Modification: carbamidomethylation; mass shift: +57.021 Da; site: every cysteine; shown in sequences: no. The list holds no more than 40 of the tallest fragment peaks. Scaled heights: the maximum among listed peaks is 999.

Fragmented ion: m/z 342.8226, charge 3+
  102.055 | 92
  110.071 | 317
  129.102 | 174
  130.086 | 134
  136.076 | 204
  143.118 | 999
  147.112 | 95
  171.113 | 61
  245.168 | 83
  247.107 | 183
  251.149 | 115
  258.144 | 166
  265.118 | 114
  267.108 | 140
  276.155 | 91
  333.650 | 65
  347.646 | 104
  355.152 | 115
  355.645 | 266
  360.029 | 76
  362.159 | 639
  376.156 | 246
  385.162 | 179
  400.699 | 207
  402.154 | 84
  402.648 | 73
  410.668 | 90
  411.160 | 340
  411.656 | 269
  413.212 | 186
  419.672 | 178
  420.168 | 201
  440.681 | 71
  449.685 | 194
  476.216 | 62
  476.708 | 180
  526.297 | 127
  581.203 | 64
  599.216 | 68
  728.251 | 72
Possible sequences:
1. GLEYLHEK with a calcium ion in place of two protons (+37.947 Da); the site is not settled	90%
Precursor neutral mass: 1025.446 Da
Matched peaks: 102.055 [imm. E] | 110.071 [imm. H] | 129.102 [y1-H2O] | 130.086 [y1-NH3] | 136.076 [imm. Y] | 143.118 [a2] | 147.112 [y1] | 171.113 [b2] | 251.149 [int(LH)] | 258.144 [y2-H2O] | 267.108 [int(HE)] | 276.155 [y2] | 376.156 [b6^2] | 413.212 [y3] | 419.672 [y6-H2O^2] | 420.168 [y6-NH3^2] | 440.681 [b7^2] | 476.216 [y7-H2O^2] | 476.708 [y7-NH3^2] | 526.297 [y4] | 581.203 [int(E(+37.95)YLH)]

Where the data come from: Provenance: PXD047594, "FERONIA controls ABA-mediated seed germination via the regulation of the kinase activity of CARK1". In terms of species, the sample is from Arabidopsis thaliana. Conditions of this sample: material: immunoprecipitated protein; extract: immunoprecipitation, tryptic digest. Proteins were digested with trypsin. These are HCD spectra acquired on Q Exactive HF.